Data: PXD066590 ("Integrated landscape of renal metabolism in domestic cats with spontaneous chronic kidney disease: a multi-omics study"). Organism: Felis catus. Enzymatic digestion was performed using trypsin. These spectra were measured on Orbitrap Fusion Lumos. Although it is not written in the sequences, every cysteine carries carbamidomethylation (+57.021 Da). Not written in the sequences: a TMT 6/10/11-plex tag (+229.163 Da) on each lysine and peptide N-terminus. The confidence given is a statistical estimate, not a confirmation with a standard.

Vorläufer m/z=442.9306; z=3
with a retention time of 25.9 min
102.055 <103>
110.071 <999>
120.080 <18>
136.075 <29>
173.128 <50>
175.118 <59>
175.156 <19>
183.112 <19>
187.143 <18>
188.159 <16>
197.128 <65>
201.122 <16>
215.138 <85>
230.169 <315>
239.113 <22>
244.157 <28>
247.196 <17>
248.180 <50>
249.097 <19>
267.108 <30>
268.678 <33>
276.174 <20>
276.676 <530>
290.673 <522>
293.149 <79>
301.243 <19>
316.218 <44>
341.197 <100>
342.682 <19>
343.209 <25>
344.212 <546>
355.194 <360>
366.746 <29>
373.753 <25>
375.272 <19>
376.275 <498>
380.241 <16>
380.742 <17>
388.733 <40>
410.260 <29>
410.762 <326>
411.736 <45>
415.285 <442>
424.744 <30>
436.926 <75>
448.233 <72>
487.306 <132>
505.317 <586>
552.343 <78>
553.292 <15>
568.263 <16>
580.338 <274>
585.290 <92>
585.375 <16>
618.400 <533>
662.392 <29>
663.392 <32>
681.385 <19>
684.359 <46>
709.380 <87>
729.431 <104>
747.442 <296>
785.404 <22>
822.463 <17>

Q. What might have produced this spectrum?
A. NVHELEK
Estimated confidence: 0.99

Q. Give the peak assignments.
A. E immonium (102.055); H immonium (110.071); intact tag (230.169); int(HE-CO) (239.113); y2-H2O++ (244.157); int(HE-H2O) (249.097); int(HE) (267.108); b3++ (290.673); a1 (316.218); b1 (344.212); b4++ (355.194); y1 (376.275); b5++ (411.736); a2 (415.285); parent-H2O+++ (436.926); y2-H2O (487.306); y2 (505.317); a3 (552.343); b3 (580.338); y3 (618.400); a4 (681.385); b4 (709.380); y4-H2O (729.431); y4 (747.442); b5 (822.463)

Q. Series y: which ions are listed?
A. y1, y2, y3 and y4.

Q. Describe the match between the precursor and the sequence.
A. Calculated m/z 442.9309 implies an error of -0.7 ppm.